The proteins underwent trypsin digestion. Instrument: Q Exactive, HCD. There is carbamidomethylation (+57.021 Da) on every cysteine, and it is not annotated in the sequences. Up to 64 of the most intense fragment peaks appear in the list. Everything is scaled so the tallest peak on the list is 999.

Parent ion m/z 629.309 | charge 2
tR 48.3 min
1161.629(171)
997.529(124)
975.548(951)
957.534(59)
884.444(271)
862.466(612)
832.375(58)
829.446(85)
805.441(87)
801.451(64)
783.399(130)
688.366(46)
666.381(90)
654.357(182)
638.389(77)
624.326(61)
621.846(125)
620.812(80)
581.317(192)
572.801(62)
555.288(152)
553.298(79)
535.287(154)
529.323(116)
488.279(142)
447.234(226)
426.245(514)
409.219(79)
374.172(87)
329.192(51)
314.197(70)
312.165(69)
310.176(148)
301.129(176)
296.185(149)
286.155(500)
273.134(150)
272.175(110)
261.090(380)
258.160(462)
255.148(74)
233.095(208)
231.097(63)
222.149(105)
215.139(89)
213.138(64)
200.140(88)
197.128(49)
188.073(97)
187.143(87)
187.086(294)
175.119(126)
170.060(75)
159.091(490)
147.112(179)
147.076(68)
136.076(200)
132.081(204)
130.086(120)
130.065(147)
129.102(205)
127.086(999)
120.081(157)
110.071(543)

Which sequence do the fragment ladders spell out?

Neutral mass 1256.603 Da (precursor m/z 629.309, 2+).

y ladder (C-terminus first), start = water + proton (19.018):
y1 175.119: +156.101 = R
y3 329.192: +154.073 = a gap that could be G + P
y4 426.245: +97.053 = P
y5 555.288: +129.043 = E
y6 654.357: +99.069 = V
y7 783.399: +129.042 = E
y8 884.444: +101.045 = T
y9 997.529: +113.085 = L/I
What is left from the last y ion to MH+: 260.08 = a gap that could be E + M

b ions, from the N-terminus, starting at a proton (1.007):
b2 261.090: +260.083 = a gap that could be E + M
b3 374.172: +113.082 = L/I
b? 832.375: +458.203 = an unresolved gap

These steps get as far as [gap 260.083]LTEVEP[gap 154.073]R, leaving the gaps open. Read L as L or I.

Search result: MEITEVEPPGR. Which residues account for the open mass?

The gap of 260.083 is ME, calculated 260.083.
The gap of 154.073 is PG, calculated 154.074.
Its calculated mass is 1256.607 Da, and the precursor gives 1256.603.

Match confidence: 99%
Explained peaks: y1 = 175.119; a2 = 233.095; b2 = 261.090; y3-NH3 = 312.165; y3 = 329.192; b3 = 374.172; y4-NH3 = 409.219; y4 = 426.245; y5 = 555.288; y6 = 654.357; y7 = 783.399; b7 = 832.375; y8 = 884.444; y9 = 997.529